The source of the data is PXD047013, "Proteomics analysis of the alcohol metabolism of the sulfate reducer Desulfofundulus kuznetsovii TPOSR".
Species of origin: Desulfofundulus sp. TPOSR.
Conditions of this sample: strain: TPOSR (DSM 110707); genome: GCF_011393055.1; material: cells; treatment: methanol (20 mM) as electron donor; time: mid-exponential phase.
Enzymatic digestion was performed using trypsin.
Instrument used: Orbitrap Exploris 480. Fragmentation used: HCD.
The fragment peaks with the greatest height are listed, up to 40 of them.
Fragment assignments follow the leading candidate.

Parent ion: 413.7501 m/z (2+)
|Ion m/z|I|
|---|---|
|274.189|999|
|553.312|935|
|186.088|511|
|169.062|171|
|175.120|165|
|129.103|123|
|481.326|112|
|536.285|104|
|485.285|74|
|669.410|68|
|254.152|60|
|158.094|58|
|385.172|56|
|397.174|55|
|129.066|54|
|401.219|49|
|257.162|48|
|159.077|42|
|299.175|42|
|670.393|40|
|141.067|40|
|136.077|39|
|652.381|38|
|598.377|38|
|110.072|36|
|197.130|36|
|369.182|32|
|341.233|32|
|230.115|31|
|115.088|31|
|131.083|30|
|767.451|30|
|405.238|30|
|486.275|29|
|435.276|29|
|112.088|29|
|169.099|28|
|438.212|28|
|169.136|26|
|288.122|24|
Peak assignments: {"175.120": "y1 +R", "274.189": "y2 +V", "670.393": "y6", "341.233": "b3 +RAL", "553.312": "b5 +PD", "652.381": "b6 +V", "158.094": "y1-17", "257.162": "y2-17", "536.285": "b5-17", "405.238": "prec-17^2+", "112.088": "imm(R-17)"}
Ranking:
- RALPDVR | 95%
Modifications: none | Theoretical neutral mass: 825.4821 Da | Precursor error: +4.3 ppm | Cleavages seen: 4 of 6 | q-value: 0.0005